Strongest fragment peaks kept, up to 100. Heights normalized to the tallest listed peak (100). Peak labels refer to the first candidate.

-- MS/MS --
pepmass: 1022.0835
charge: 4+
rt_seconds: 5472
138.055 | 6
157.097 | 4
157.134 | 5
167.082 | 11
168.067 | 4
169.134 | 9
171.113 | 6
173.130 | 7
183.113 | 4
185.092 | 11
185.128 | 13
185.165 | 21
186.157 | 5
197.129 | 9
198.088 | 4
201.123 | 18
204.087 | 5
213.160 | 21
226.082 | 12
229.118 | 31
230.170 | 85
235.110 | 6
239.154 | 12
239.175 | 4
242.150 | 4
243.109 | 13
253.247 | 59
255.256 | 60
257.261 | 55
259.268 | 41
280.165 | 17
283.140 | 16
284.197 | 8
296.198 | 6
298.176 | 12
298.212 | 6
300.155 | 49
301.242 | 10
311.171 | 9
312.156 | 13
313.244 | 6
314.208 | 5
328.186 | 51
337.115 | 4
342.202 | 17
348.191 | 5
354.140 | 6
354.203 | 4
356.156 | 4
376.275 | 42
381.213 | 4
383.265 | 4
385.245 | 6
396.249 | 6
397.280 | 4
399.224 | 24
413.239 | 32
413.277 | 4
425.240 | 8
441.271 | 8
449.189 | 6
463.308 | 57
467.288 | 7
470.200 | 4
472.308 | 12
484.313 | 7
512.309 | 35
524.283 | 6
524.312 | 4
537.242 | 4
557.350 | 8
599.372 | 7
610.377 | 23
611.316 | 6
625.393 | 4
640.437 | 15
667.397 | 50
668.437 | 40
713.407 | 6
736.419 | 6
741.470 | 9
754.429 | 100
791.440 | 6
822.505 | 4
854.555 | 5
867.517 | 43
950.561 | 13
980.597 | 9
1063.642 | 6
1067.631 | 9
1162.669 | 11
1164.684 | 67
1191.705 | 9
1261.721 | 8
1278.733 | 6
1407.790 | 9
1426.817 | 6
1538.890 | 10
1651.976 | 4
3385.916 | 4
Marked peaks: 376.275 y(1) +K[TMT6plex], 463.308 y(2) +S, 610.377 y(3) +F, 667.397 y(4) +G, 754.429 y(5) +S, 867.517 y(6) +L, 980.597 y(7) +L, 1067.631 y(8) +S, 1164.684 y(9) +P, 213.160 b(2) +VL, 328.186 b(3) +D, 441.271 b(4) +L, 736.419 y(5)-H2O, 524.312 b(5)-H2O, 185.165 a(2), 413.277 a(4), 280.165 int PSL-H2O, 283.140 int PGQ, 296.198 int LLS-H2O, 298.176 int PSL, 311.171 int PVN, 314.208 int LLS, 342.202 int LDL, 348.191 int SFL, 524.283 int PGQLQ, 611.316 int PGQLQS, 822.505 int PVNK[TMT6plex]PG, 230.170 cleaved tag
Peptide candidates:
- VLDLTIPVNK[TMT6plex]PGQLQSFLLSGTQNQPSLLSGFSK[TMT6plex] [90%]
Modified residues: a TMT 6/10/11-plex tag on K10 and a TMT 6/10/11-plex tag on K34
Calculated monoisotopic mass: 4084.2978 Da
Mass error: +1.7 ppm
Cleavages seen: 12 of 33
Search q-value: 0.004

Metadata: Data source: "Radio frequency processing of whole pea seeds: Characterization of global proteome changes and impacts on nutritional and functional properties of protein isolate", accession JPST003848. Source organism: Lathyrus oleraceus subsp. oleraceus. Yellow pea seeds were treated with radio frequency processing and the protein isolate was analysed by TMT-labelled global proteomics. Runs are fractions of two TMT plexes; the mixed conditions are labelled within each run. Sample conditions: material: seed protein isolate. The protein sample was treated with trypsin for digestion. The mass spectrometer was Q Exactive.